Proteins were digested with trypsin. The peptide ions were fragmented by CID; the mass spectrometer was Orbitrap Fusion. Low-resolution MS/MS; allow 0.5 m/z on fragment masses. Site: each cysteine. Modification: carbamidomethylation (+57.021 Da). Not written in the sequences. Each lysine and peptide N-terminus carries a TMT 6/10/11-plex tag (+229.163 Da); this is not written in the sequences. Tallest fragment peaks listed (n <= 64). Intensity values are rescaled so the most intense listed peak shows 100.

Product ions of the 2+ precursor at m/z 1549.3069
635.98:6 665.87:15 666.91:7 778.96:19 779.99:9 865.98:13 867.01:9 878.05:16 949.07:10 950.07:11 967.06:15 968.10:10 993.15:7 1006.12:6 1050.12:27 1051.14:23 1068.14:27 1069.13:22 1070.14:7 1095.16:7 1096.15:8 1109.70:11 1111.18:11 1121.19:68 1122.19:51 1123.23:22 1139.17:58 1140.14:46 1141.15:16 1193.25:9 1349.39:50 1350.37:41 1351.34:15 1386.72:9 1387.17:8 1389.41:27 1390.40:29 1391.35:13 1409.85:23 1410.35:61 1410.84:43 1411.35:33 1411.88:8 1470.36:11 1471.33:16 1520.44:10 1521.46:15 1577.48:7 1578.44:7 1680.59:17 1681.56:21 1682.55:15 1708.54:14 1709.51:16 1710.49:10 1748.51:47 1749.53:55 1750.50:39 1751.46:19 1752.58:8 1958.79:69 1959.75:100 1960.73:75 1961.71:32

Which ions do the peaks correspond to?
y3 +KPY at 635.98, y5 +EI at 878.05, y6 +D at 993.15, y8 +AE at 1193.25, y10 +PV at 1389.41, y11 +M at 1520.44, y13 +PM at 1748.51, y15 +PL at 1958.79, b3 +SYW at 665.87, b4 +L at 778.96, b5 +S at 865.98, b6 +T at 967.06, b7 +T at 1068.14, b8 +A at 1139.17, b10 +PL at 1349.39, b12 +PM at 1577.48, b13 +M at 1708.54, y16-H2O++ at 1006.12, b6-H2O at 949.07, b7-H2O at 1050.12, b8-H2O at 1121.19, a8 at 1111.18, a13 at 1680.59, b3 isotope at 666.91, b4 isotope at 779.99, b5 isotope at 867.01, b6 isotope at 968.10, b7-H2O isotope at 1051.14, b7 isotope at 1069.13, b8 isotope at 1140.14, b10 isotope at 1350.37, y10 isotope at 1390.40, b12 isotope at 1578.44, b13 isotope at 1709.51, y13 isotope at 1749.53, y15 isotope at 1959.75

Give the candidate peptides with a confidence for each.
SYWLSTTAPLPMMPVAEDEIKPY
Posterior probability: 99%

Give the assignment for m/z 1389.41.
The ion observed at m/z 1389.41 is y10. It represents the last 10 residues (PVAEDEIKPY), charge 1+.

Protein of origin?
Collagen alpha-2(IV) chain (COL4A2, P08572), residues 1564 to 1586.

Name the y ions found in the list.
y3, y5, y6, y8, y10, y11, y13 and y15.

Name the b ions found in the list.
b3, b4, b5, b6, b7, b8, b10, b12 and b13.